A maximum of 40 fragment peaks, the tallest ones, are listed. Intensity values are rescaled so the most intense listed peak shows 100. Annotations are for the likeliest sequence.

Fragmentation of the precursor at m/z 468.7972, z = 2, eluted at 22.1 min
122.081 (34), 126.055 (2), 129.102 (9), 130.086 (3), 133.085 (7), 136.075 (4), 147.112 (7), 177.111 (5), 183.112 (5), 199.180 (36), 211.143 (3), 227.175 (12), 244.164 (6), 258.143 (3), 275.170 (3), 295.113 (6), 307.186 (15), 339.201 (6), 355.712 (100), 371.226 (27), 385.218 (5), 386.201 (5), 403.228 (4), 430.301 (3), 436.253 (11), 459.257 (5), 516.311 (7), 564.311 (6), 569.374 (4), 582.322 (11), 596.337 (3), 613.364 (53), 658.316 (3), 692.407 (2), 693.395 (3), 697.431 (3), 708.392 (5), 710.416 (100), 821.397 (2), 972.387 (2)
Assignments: y1 +K at 147.11; y2 +Q at 275.17; y3 +Q at 403.23; y4 +L at 516.31; y5 +P at 613.36; y5^2 at 307.19; y6 +P at 710.42; y6^2 at 355.71; b2 +IL at 227.18; y1-H2O at 129.10; y1-NH3 at 130.09; y2-NH3 at 258.14; y3-H2O at 385.22; y3-NH3 at 386.20; y5-NH3 at 596.34; y6-NH3 at 693.40; a2 at 199.18; int. LP at 211.14; int. PLQ at 339.20; int. PPLQ at 436.25; int. PPLQQ at 564.31
Top hit: ILPPLQQK
Assignment confidence: almost certain
PTMs: none | Elemental formula: C44H77N11O11 | Precursor mass error: -0.6 ppm | Intensity explained: 74% | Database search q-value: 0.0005 | Protein: Intraflagellar transport protein 122 (SS50377_16101, V6LHS2) | Location: 990-997 | Observed mass: 935.580 Da | Residues whose order the peaks leave open: none

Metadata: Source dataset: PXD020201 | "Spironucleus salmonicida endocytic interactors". Organism: Spironucleus salmonicida. The study looks at the endocytic system of Giardia lamblia and related metamonads, including clathrin heavy chain (CHC) and light chain across lineages. For Spironucleus salmonicida, HA-tagged CHC interactors were identified by native (non-cross-linked) co-immunoprecipitation, with co-IPs from non-transgenic wild-type parasites as controls. The sample: extract: native anti-HA co-immunoprecipitation eluate. Proteolytic enzyme: trypsin. Source instrument: Orbitrap Fusion Lumos.